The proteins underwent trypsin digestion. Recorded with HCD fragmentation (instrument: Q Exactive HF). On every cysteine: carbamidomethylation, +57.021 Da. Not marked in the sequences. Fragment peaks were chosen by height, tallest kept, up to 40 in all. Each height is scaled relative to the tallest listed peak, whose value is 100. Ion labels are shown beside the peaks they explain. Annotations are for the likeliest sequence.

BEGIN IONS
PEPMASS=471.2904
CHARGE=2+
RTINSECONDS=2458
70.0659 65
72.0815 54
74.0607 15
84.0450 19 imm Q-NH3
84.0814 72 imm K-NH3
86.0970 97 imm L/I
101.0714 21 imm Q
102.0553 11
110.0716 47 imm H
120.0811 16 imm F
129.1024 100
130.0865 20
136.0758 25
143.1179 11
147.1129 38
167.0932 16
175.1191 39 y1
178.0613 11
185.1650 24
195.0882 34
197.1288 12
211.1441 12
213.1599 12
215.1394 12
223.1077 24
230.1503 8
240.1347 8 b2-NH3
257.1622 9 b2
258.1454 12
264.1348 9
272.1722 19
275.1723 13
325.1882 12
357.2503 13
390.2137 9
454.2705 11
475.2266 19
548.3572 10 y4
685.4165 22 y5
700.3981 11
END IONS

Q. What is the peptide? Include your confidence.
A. KQHIFLR
Conf.: highly likely

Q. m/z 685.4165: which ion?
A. m/z 685.4165 = y5; the last 5 residues (HIFLR), charge 1+.

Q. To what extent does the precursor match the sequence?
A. The theoretical value, m/z 471.2876, yields a relative error of +5.9 ppm.

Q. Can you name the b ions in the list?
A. b2.